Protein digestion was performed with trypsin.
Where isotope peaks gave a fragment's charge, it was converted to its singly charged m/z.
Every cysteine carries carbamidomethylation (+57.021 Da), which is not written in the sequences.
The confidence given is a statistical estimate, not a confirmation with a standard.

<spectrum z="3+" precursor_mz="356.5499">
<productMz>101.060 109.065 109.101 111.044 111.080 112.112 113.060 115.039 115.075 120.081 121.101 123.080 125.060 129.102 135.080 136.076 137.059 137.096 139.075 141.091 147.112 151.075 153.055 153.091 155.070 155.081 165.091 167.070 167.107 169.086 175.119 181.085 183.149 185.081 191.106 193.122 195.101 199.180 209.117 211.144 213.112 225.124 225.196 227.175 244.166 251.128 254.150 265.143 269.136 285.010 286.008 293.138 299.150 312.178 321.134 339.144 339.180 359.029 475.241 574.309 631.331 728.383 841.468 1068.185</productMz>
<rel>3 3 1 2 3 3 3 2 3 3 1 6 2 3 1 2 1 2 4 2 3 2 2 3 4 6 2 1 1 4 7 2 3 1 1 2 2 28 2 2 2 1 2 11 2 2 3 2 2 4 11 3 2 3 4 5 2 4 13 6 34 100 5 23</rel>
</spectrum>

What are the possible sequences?
LLLPGVYHR
Estimated probability: 0.99
Other candidates: nothing close

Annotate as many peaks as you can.
175.119 is y1, 312.178 is y2, 475.241 is y3, 574.309 is y4, 631.331 is y5, 728.383 is y6, 841.468 is y7, 227.175 is b2, 199.180 is a2, 155.081 is int. PG, 183.149 is int. LP-CO, 211.144 is int. LP, 254.150 is int. PGV, 136.076 is immonium Y